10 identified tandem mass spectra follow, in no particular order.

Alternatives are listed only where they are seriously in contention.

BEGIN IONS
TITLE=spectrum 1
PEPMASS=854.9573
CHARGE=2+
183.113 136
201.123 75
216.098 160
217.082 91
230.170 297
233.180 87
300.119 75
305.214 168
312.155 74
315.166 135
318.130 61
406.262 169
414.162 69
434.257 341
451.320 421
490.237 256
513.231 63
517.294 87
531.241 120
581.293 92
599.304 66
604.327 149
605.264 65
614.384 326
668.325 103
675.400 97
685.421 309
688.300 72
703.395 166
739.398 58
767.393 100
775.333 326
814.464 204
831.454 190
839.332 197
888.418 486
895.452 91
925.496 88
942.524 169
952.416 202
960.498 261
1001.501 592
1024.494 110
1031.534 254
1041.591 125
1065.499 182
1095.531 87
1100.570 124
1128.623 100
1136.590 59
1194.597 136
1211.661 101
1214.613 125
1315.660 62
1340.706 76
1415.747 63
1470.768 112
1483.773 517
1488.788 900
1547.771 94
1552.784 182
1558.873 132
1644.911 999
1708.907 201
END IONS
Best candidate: [TMTpro]-EM[Oxidation]SVQEAYK[TMTpro]
Estimated confidence: 99%
Elemental formula: C62[13C]14H123N13[15N]4O24S
Calculated mass: 1707.8999 Da
Protein match: Desmoplakin (DSP, P15924)
Stretches of unproven order: none
Peak labels: y1 at 451.32 | b1 at 434.26 | y2 at 614.38 | y3 at 685.42 | b6-CH4SO at 960.50 | b7-CH4SO at 1031.53 | y4 at 814.46 | precursor at 1708.91 | b5-CH4SO at 831.45 | y5 at 942.52 | a1 at 406.26 | tag ion at 305.21 | b4-CH4SO at 703.40 | b3-CH4SO at 604.33 | b8-CH4SO at 1194.60 | int SVQ at 315.17 | y6 at 1041.59 | b6 at 1024.49 | b3 at 668.33 | y8-CH4SO at 1211.66 | b4 at 767.39 | y7 at 1128.62 | b2 at 581.29 | b5 at 895.45 | y5-NH3 at 925.50 | b2-CH4SO at 517.29 | b7 at 1095.53 | a4 at 739.40

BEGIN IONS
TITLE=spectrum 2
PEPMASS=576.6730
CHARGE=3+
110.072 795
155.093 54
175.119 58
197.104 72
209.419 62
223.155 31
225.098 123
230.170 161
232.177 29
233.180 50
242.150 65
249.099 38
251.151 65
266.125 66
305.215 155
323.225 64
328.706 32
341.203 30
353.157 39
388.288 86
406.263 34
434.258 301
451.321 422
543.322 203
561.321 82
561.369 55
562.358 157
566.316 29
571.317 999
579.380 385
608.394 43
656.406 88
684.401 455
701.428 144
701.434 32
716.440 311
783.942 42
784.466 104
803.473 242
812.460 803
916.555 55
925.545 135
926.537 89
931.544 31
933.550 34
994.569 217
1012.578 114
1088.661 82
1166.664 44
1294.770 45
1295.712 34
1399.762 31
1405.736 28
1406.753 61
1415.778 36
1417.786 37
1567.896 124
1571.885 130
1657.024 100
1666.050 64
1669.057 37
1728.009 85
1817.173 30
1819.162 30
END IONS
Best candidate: [TMTpro]-EHLQLSHQK[TMTpro]
Estimated confidence: 99%
Elemental formula: C64[13C]14H128N18[15N]4O21
Calculated mass: 1726.9975 Da
Protein match: Coiled-coil domain-containing protein 141 (CCDC141, Q6ZP82)
Stretches of unproven order: none
Peak labels: b2 at 571.32 | b4 at 812.46 | H immonium at 110.07 | b3 at 684.40 | y1 at 451.32 | y2 at 579.38 | y3 at 716.44 | b1 at 434.26 | y4 at 803.47 | b6-H2O at 994.57 | a2 at 543.32 | y2-NH3 at 562.36 | tag ion at 305.22 | b5 at 925.55 | int SH at 225.10 | b6 at 1012.58 | a4 at 784.47 | a3 at 656.41 | precursor at 1728.01 | int SH-CO at 197.10 | int HQ at 266.13 | int HL at 251.15 | int LQ at 242.15 | y5 at 916.56 | y2-H2O at 561.37 | y8 at 1294.77 | int SHQ at 353.16 | a1 at 406.26 | int HL-CO at 223.16 | b7-H2O^2 at 566.32

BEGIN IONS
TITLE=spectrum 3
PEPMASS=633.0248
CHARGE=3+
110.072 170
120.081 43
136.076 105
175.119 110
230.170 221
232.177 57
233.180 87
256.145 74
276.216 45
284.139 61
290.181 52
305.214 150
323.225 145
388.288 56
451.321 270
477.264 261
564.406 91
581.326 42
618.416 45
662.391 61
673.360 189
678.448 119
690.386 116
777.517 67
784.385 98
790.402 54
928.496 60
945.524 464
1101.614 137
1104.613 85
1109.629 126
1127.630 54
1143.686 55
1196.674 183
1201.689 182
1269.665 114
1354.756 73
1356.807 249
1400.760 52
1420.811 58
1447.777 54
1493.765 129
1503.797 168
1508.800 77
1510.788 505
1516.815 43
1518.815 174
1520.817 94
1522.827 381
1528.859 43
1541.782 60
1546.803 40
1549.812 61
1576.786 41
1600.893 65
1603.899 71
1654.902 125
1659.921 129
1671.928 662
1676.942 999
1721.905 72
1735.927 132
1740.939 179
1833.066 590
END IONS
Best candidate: [TMTpro]-GDGRPWM[Oxidation]VNIK[TMTpro]
Estimated confidence: 90%
Elemental formula: C72[13C]14H139N19[15N]4O22S
Calculated mass: 1896.0537 Da
Protein match: Complex I intermediate-associated protein 30, mitochondrial (NDUFAF1, Q9Y375)
Stretches of unproven order: G1-D2, G3-R4, P5-M7
Peak labels: y1 at 451.32 | b2 at 477.26 | y9-CH4SO at 1356.81 | b4-NH3 at 673.36 | y10-NH3 at 1518.82 | tag ion at 305.21 | y3 at 678.45 | b4 at 690.39 | b9-CH4SO at 1269.67 | y2 at 564.41 | y4 at 777.52 | a4 at 662.39 | y9 at 1420.81 | y7-CH4SO at 1143.69

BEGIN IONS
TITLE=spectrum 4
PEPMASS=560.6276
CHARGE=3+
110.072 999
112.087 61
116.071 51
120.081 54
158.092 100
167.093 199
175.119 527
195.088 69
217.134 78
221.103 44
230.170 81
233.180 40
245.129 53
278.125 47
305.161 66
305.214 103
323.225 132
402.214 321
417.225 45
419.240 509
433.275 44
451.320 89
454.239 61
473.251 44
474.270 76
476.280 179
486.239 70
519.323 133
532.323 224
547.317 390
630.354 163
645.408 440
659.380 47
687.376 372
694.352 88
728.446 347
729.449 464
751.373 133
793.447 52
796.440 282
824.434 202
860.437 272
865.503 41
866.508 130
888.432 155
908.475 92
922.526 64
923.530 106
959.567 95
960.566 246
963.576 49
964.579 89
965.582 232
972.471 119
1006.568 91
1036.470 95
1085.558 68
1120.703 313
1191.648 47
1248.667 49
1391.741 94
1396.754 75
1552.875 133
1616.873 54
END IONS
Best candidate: [TMTpro]-GGGAM[Oxidation]GHM[Oxidation]LLPFR
Estimated confidence: 99%
Elemental formula: C67[13C]7H119N19[15N]2O19S2
Calculated mass: 1678.8608 Da
Protein match: Epimerase family protein SDR39U1 (SDR39U1, Q9NRG7)
Stretches of unproven order: G1-G3, P11-F12
Peak labels: H immonium at 110.07 | y1 at 175.12 | y3 at 419.24 | y5 at 645.41 | b4 at 547.32 | b6-CH4SO at 687.38 | y6-CH4SO at 728.45 | y3-NH3 at 402.21 | a7 at 860.44 | y4 at 532.32 | b7-CH4SO at 824.43 | int GH-CO at 167.09 | b3 at 476.28 | b5-CH4SO at 630.35 | b7 at 888.43 | b6 at 751.37 | a4 at 519.32 | tag ion at 305.21 | y1-NH3 at 158.09 | b5 at 694.35 | int PF-CO at 217.13 | int GH at 195.09 | y2-NH3 at 305.16 | y8-CH4SO at 922.53 | R-NH3 immonium at 112.09 | F immonium at 120.08 | int PF at 245.13 | y7-CH4SO at 865.50

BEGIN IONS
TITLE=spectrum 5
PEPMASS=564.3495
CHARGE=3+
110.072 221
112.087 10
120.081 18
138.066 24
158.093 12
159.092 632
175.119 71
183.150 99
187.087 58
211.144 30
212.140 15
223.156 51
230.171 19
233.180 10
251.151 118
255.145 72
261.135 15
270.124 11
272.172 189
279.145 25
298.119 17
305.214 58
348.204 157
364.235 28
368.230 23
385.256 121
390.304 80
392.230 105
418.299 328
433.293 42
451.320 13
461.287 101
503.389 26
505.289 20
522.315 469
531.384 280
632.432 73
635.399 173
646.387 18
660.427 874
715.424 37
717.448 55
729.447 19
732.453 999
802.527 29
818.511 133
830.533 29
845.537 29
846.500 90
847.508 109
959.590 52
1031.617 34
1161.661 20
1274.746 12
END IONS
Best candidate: [TMTpro]-LIEWLPLHLPR
Estimated confidence: 99%
Elemental formula: C76[13C]7H132N18[15N]2O17
Calculated mass: 1690.0255 Da
Protein match: Acyl-CoA dehydrogenase family member 10 (ACAD10, Q6JQN1)
Stretches of unproven order: none
Peak labels: y6 at 732.45 | b3 at 660.43 | W immonium at 159.09 | y4 at 522.32 | b1 at 418.30 | b2 at 531.38 | H immonium at 110.07 | y2 at 272.17 | y5 at 635.40 | int PLH at 348.20 | a4 at 818.51 | y3 at 385.26 | int LH at 251.15 | int LPLH at 461.29 | int LP-CO at 183.15 | b4 at 846.50 | a1 at 390.30 | a3 at 632.43 | y2-NH3 at 255.15 | y1 at 175.12 | tag ion at 305.21 | b5 at 959.59 | int LH-CO at 223.16 | y6-NH3 at 715.42 | y8 at 1031.62 | int LP at 211.14 | y7 at 845.54 | int LHL at 364.24 | a2 at 503.39 | y3-NH3 at 368.23 | y4-NH3 at 505.29 | y1-NH3 at 158.09 | R-NH3 immonium at 112.09

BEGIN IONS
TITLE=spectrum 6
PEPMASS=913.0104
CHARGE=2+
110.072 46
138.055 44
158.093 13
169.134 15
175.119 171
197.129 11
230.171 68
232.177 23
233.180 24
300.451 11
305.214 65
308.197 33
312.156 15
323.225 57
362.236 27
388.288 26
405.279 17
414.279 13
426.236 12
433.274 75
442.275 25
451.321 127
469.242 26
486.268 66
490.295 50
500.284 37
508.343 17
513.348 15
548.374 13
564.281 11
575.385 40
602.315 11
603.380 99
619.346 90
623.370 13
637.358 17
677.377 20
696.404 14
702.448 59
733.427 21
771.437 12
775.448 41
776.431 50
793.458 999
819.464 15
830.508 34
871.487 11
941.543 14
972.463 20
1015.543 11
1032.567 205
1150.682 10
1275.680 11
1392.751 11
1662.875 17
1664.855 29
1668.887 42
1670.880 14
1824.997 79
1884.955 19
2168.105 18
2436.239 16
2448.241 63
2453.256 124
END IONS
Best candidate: [TMTpro]-QGIVQSDPPIPVDR
Estimated confidence: 99%
Elemental formula: C74[13C]7H134N20[15N]2O25
Calculated mass: 1824.0066 Da
Protein match: ADP-ribosylation factor-binding protein GGA3 (GGA3, Q9NZ52)
Stretches of unproven order: S6-D7, P9-I10, P11-D13
Peak labels: y7 at 793.46 | b7 at 1032.57 | y1 at 175.12 | b3 at 603.38 | int PPIPVD at 619.35 | b1 at 433.27 | y4 at 486.27 | tag ion at 305.21 | b4 at 702.45 | b2 at 490.30 | y7-NH3 at 776.43 | y7-H2O at 775.45 | a3 at 575.39 | b5 at 830.51 | int PPI at 308.20 | y4-NH3 at 469.24 | a1 at 405.28 | int PVD at 312.16 | int PV-CO at 169.13 | y6 at 696.40 | y1-NH3 at 158.09 | int PV at 197.13 | y13 at 1392.75 | b7-NH3 at 1015.54

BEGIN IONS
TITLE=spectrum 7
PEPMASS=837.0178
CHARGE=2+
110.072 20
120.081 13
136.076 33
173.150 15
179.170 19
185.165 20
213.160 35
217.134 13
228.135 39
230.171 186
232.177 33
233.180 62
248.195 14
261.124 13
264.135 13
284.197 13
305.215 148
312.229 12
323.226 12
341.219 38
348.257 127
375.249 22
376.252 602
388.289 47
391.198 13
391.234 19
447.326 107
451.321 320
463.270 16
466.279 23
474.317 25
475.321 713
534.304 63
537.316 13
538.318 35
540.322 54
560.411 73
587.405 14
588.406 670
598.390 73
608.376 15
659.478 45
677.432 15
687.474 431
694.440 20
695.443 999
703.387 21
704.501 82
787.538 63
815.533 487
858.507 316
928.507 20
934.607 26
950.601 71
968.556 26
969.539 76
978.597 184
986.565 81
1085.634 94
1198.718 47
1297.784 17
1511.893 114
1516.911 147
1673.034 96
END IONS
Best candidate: [TMTpro]-AVIVQYPFK[TMTpro]
Estimated confidence: 99%
Elemental formula: C69[13C]14H131N13[15N]4O18
Calculated mass: 1672.0209 Da
Protein match: Titin (TTN, Q8WZ42)
Stretches of unproven order: none
Peak labels: y3 at 695.44 | b2 at 475.32 | b3 at 588.41 | b1 at 376.25 | b5 at 815.53 | b4 at 687.47 | y1 at 451.32 | y4 at 858.51 | b6 at 978.60 | tag ion at 305.22 | a1 at 348.26 | a2 at 447.33 | precursor at 1673.03 | y6 at 1085.63 | y5 at 986.57 | y5-NH3 at 969.54 | y2 at 598.39 | a3 at 560.41 | a6 at 950.60 | a5 at 787.54 | y7 at 1198.72 | a4 at 659.48 | int VQ at 228.14 | int IVQ at 341.22 | int VI at 213.16 | Y immonium at 136.08 | int VI-CO at 185.17 | y8 at 1297.78 | y3-H2O at 677.43 | int VQY at 391.20 | F immonium at 120.08 | int YP at 261.12 | int VIV at 312.23

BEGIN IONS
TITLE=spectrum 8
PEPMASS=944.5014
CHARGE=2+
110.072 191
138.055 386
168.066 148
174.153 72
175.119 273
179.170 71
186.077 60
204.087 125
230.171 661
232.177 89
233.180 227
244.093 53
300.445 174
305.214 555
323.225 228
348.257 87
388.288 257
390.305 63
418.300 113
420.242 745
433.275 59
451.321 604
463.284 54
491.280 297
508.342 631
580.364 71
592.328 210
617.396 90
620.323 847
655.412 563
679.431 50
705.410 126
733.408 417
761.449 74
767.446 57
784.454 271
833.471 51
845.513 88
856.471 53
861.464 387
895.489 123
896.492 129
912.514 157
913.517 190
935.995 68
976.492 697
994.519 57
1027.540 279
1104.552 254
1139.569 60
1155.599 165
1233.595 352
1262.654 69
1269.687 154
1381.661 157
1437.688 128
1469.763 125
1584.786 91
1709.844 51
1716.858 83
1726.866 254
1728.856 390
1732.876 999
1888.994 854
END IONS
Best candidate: [TMTpro]-DAELQDQEFGK[TMTpro]
Estimated confidence: 99%
Elemental formula: C70[13C]14H132N16[15N]4O28
Calculated mass: 1886.9871 Da
Protein match: 182 kDa tankyrase-1-binding protein (TNKS1BP1, Q9C0C2)
Stretches of unproven order: none
Peak labels: b3 at 620.32 | b1 at 420.24 | b6 at 976.49 | y2 at 508.34 | y1 at 451.32 | y3 at 655.41 | tag ion at 305.21 | b4 at 733.41 | b5 at 861.46 | b8 at 1233.60 | b2 at 491.28 | y6 at 1027.54 | y4 at 784.45 | b7 at 1104.55 | a3 at 592.33 | y7 at 1155.60 | y5 at 912.51 | y5-NH3 13C at 896.49 | b10 at 1437.69 | a4 at 705.41 | y5-NH3 at 895.49 | precursor-NH3^2 at 936.00 | a2 at 463.28 | int QD at 244.09 | a5 at 833.47

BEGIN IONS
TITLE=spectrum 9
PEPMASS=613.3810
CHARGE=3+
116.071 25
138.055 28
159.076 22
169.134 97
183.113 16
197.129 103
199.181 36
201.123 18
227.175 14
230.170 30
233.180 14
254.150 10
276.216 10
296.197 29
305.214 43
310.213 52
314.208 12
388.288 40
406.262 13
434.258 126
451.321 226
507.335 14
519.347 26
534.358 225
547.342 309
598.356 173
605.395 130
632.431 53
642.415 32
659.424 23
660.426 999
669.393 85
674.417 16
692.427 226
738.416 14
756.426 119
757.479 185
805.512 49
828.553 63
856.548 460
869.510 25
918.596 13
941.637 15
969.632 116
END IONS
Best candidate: [TMTpro]-ELLPVLISAM[Oxidation]K[TMTpro]
Estimated confidence: 99%
Elemental formula: C72[13C]14H150N14[15N]4O22S
Calculated mass: 1837.1244 Da
Protein match: Vinculin (VCL, P18206)
Stretches of unproven order: none
Peak labels: b3 at 660.43 | b5 at 856.55 | b2 at 547.34 | y1 at 451.32 | y4-CH4SO at 692.43 | y2-CH4SO at 534.36 | b4 at 757.48 | y2 at 598.36 | y3-CH4SO at 605.40 | b1 at 434.26 | y4 at 756.43 | b6 at 969.63 | int PV at 197.13 | int PV-CO at 169.13 | y3 at 669.39 | a5 at 828.55 | a3 at 632.43 | int LPV at 310.21 | y5-CH4SO at 805.51 | tag ion at 305.21 | int LL-CO at 199.18 | b3-H2O at 642.42 | int LIS-H2O at 296.20 | a2 at 519.35 | y5 at 869.51 | int SA at 159.08 | int IS at 201.12 | int IS-H2O at 183.11 | a6 at 941.64 | int LL at 227.18 | y4-H2O at 738.42 | a1 at 406.26 | y6-CH4SO at 918.60 | int LIS at 314.21

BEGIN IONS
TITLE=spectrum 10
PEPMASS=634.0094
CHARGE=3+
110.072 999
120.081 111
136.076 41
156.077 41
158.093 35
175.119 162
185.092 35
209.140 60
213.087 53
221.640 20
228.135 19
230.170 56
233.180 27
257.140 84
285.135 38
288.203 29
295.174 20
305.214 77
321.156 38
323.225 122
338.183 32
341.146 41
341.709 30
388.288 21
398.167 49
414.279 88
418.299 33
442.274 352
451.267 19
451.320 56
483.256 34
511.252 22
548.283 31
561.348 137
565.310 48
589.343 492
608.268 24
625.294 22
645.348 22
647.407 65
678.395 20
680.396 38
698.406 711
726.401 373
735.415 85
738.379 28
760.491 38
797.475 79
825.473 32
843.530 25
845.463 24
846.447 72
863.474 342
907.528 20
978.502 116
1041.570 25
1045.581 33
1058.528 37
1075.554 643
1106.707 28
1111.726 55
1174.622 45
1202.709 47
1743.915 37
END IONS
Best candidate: [TMTpro]-HFHVPDQGINIYR
Estimated confidence: 99%
Elemental formula: C81[13C]7H131N23[15N]2O22
Calculated mass: 1899.0076 Da
Protein match: Actin-binding LIM protein 1 (ABLIM1, O14639)
Stretches of unproven order: none
Peak labels: H immonium at 110.07 | a3 at 698.41 | y9 at 1075.55 | b2 at 589.34 | b3 at 726.40 | b1 at 442.27 | y7 at 863.47 | y1 at 175.12 | a2 at 561.35 | y8 at 978.50 | F immonium at 120.08 | a1 at 414.28 | y6 at 735.42 | int FH-CO at 257.14 | a4 at 797.48 | tag ion at 305.21 | y7-NH3 at 846.45 | int PD at 213.09 | int PDQG at 398.17 | y4 at 565.31 | y10 at 1174.62 | Y immonium at 136.08 | int PDQ at 341.15 | int FH at 285.14 | y2-NH3 at 321.16 | y9-NH3 at 1058.53 | int PD-CO at 185.09 | y1-NH3 at 158.09 | b4 at 825.47 | y2 at 338.18 | y4-NH3 at 548.28 | int PDQGI at 511.25 | int PDQGIN at 625.29 | b1^2 at 221.64 | y5 at 678.40 | b2^2 at 295.17 | int IN at 228.14 | y3 at 451.27

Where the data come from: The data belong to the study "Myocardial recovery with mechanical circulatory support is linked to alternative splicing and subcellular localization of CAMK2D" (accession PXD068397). Origin (species): Homo sapiens. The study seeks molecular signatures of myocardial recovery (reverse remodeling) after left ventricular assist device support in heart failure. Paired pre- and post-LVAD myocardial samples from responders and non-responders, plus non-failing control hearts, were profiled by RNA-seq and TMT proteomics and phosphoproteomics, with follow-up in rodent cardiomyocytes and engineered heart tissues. Protein digestion was performed with trypsin. Data were collected on Q Exactive HF-X. These are deconvoluted peaks, so an ion of higher charge, the precursor included, can appear at its 1+ m/z.